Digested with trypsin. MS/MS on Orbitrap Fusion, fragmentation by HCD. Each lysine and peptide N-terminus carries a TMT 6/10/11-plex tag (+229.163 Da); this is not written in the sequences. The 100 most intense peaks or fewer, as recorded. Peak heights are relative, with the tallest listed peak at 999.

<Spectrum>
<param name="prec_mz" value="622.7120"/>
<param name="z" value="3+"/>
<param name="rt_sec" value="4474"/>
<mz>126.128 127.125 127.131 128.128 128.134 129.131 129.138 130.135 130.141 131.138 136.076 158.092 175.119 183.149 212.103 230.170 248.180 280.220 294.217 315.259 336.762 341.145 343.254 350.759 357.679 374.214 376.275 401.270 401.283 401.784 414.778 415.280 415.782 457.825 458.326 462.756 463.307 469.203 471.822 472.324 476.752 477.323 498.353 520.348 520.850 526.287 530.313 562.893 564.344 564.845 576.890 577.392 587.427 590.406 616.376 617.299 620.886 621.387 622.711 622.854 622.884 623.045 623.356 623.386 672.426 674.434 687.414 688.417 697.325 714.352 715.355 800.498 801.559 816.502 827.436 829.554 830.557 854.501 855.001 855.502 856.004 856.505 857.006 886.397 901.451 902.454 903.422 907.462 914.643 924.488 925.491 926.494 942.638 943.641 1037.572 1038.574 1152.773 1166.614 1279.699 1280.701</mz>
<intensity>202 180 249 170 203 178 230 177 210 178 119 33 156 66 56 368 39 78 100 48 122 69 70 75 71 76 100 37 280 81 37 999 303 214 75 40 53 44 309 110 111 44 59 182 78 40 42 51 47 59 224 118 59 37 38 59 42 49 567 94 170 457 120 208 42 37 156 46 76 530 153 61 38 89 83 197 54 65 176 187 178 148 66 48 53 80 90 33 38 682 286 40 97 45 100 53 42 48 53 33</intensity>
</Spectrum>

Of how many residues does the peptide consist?
12 amino acid residues.

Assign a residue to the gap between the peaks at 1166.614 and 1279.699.
The gap is 113.085, which matches leucine or isoleucine (L/I), residue mass 113.084.

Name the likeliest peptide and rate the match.
- KIEIPLPNEQAR: 99%

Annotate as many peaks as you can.
175.119: y1, 374.214: y3, 617.299: y5, 714.352: y6, 357.679: y6 2+, 827.436: y7, 924.488: y8, 1037.572: y9, 1166.614: y10, 1279.699: y11, 587.427: b1, 294.217: b1 2+, 350.759: b2 2+, 829.554: b3, 415.280: b3 2+, 942.638: b4, 471.822: b4 2+, 520.348: b5 2+, 1152.773: b6, 576.890: b6 2+, 158.092: y1-NH3, 697.325: y6-NH3, 907.462: y8-NH3, 463.307: b4-NH3 2+, 801.559: a3, 914.643: a4, 622.711: precursor 3+, 212.103: int(PN), 341.145: int(PNE), 469.203: int(PNEQ), 230.170: intact tag, 126.128: tag reporter, 127.125: tag reporter, 127.131: tag reporter, 128.128: tag reporter, 128.134: tag reporter, 129.131: tag reporter, 129.138: tag reporter, 130.135: tag reporter, 130.141: tag reporter, 131.138: tag reporter, 415.782: b3 2+ M+1, 472.324: b4 2+ M+1, 520.850: b5 2+ M+1, 577.392: b6 2+ M+1, 623.045: precursor 3+ M+1, 715.355: y6 M+1, 830.557: b3 M+1, 925.491: y8 M+1, 926.494: y8 M+2, 943.641: b4 M+1, 1038.574: y9 M+1, 1280.701: y11 M+1

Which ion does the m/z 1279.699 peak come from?
For m/z 1279.699, the assignment is y11: the last 11 residues (IEIPLPNEQAR), charge 1+.

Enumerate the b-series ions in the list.
b1, b2, b3, b4, b5 and b6.

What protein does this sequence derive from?
LP16188p (Rpt4-RA, C1C3F8), residues 315 to 326; number of other genes with the same peptide: 1.